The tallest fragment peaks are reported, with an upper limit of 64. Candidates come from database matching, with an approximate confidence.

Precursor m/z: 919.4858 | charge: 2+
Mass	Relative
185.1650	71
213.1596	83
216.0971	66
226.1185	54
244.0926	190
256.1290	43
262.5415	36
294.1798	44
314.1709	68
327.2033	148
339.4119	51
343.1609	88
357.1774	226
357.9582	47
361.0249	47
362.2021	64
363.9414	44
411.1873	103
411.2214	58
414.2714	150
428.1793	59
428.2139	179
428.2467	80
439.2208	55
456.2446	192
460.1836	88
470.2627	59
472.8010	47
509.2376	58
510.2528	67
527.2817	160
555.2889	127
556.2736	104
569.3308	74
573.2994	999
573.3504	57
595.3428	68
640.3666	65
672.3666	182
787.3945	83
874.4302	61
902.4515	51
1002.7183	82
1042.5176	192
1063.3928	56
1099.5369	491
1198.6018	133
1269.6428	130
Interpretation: IVNELAVGPASDVPNGTGK
Confidence: very high, 99%
Could also be: nothing close
PTMs: none | Elemental formula: C79H132N22O28 | Mass error: -0.6 ppm | Backbone bonds with an ion: 12 of 18 | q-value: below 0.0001 | Protein match: Cytochrome b6-f complex iron-sulfur subunit (petC, Q9F722) | Residues: 81-99 | Taxon: Chlorobaculum tepidum
Fragment matches:
a2: 185.1650
b2: 213.1596
internal GTG: 216.0971
internal GPA: 226.1185
internal NE: 244.0926
internal PAS: 256.1290
internal ELA: 314.1709
b3: 327.2033
internal VNE: 343.1609
internal NEL: 357.1774
y4: 362.2021
internal NELA: 428.2139
b4-17: 439.2208
b4: 456.2446
y6-18: 555.2889
y6-17: 556.2736
b5: 569.3308
y6: 573.2994
b6: 640.3666
y7: 672.3666
y8: 787.3945
y9: 874.4302
y11: 1042.5176
y12: 1099.5369
y13: 1198.6018
y14: 1269.6428

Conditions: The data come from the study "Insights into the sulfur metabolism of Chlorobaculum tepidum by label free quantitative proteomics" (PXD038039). Sampled organism(s): Chlorobaculum tepidum TLS. Sample conditions: material: whole cell lysate; time: 40 hours post incubation. Peptides were produced with trypsin as the protease. Fragmentation type: HCD.